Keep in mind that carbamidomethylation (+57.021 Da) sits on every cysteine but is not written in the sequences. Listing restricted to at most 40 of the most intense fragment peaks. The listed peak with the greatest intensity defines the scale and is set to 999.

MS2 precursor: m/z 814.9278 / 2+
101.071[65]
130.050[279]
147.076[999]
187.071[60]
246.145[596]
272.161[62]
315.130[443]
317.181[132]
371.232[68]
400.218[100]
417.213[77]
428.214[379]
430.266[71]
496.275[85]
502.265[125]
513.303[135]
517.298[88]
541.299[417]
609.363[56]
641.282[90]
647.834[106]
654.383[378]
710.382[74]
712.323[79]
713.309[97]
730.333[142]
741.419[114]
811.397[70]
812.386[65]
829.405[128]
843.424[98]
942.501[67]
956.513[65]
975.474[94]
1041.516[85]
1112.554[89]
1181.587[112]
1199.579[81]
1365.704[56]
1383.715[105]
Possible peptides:
* GEQILLSDNAASLAVQ: confident, 99%
Monoisotopic mass: 1627.8417 Da; Error: -0.4 ppm; Share of listed intensity explained: 78%; Backbone bonds with an ion: 12 of 15; Neutral mass: 1627.841 Da; Order not fixed by the main ion series: G1-E2, D8-A10
Ion assignments: 147.076 y1 | 246.145 y2 | 315.130 b3 | 541.299 b5 | 428.214 b4 | 654.383 b6 | 130.050 y1-NH3 | 513.303 a5 | 317.181 y3 | 741.419 b7 | 1181.587 b12-H2O | 1383.715 b14 | 400.218 a4 | 975.474 y10 | 1112.554 b11 | 517.298 y5 | 1041.516 b10 | 1199.579 b12 | 430.266 y4 | 371.232 int SLAV | 101.071 immonium Q | 272.161 int ASL | 187.071 b2 | 1365.704 b14-H2O

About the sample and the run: Recorded for this sample: run type: standard. The peptide ions were fragmented by HCD. Origin: chemical peptide synthesis.